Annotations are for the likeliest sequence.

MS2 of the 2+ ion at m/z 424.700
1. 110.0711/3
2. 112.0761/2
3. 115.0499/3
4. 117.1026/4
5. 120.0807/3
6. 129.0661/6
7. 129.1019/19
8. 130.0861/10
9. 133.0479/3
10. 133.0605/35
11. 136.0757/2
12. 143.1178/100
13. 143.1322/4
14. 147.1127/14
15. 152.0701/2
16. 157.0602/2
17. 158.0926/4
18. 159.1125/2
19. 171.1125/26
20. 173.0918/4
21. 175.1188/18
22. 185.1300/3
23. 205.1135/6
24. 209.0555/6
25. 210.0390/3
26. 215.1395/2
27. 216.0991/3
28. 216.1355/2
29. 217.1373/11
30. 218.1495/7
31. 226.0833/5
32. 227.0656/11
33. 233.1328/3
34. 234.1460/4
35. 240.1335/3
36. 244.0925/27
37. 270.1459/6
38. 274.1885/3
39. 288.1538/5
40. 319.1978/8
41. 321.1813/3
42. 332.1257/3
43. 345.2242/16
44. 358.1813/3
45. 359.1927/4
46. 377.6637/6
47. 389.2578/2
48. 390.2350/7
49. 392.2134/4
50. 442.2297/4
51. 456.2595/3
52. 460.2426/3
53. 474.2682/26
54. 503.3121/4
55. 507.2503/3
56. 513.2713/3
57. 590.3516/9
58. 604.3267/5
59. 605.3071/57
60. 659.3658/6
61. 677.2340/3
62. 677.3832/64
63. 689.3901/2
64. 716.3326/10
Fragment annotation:
mz,ion
175.1188,y1
274.1885,y2
345.2242,y3
474.2682,y4
605.3071,y5
244.0925,b2
158.0926,y1-NH3
456.2595,y4-H2O
716.3326,y6-NH3
358.1813,y6-H2O^2
226.0833,b2-H2O
227.0656,b2-NH3
216.0991,a2
332.1257,int. MEA
Rank 1: DQMEAVR
Certainty: 98%
Runners-up: nothing close
Elemental formula: C33H57N11O13S | Share of listed intensity explained: 30% | Backbone bonds with an ion: 5 of 6 | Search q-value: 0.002 | Residues the ladder does not order: D1-Q2
Likely co-fragmented peptide: AVSSLATAK, charge 2, m/z 424.25; its peaks: y1 147.1127, b2 171.1125, y2 218.1495, y3 319.1978, y4 390.2350, y6 590.3516, y7 677.3832

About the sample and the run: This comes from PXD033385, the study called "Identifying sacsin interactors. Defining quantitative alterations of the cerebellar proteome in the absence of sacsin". Species listed for the study: Homo sapiens and Mus musculus. Sample conditions: strain: C57BL/6; material: cerebellum; genotype: Sacs knockout; extract: whole tissue lysate (8 M urea); method: Orbitrap Exploris 480. Cleavage enzyme: trypsin. Fragmented by HCD.